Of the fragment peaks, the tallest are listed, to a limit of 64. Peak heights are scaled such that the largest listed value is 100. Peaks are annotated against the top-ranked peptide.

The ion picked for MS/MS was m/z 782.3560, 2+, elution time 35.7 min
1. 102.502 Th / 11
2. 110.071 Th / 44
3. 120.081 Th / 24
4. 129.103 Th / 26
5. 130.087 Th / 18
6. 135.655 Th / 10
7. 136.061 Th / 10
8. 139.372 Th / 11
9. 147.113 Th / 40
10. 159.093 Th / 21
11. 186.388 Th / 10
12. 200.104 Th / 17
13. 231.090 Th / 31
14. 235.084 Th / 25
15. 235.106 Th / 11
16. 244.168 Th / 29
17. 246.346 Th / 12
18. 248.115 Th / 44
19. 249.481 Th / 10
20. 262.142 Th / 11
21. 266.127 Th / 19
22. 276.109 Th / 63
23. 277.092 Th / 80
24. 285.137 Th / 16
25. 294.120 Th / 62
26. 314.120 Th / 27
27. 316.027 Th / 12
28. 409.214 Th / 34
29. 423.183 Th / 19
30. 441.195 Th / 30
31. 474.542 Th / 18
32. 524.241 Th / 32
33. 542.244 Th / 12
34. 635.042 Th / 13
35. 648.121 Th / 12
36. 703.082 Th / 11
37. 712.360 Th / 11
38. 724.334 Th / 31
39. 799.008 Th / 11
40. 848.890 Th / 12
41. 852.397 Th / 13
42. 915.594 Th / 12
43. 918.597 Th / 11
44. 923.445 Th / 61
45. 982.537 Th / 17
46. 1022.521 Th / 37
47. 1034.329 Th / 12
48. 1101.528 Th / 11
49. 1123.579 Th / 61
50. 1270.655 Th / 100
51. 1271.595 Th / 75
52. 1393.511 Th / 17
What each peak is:
y1 +K: 147.113
y2 +D: 262.142
y3 +F: 409.214
y4 +D: 524.241
y6 +AE: 724.334
y7 +Q: 852.397
b2 +[Acetyl]-NH: 294.120
b3 +F: 441.195
b4 +T: 542.244
b6 +VA: 712.360
y1-H2O: 129.103
y1-NH3: 130.087
b2-H2O: 276.109
b2-NH3: 277.092
b3-H2O: 423.183
a2: 266.127
H immonium: 110.071
F immonium: 120.081
Match: [Acetyl]-NHFTVAQAEDFDK
Estimated confidence: 0.99
Other possibilities: none
Protein match: Sulfotransferase 2A1 (SULT2A1, Q06520) | Residues: 256-268 | Protein's organism: Homo sapiens | Precursor neutral mass: 1562.697 Da | Stretches of unproven order: N1-H2, V5-A6, A8-E9

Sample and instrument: Organism: Homo sapiens. Enzyme: trypsin. Note that fragmentation was by HCD.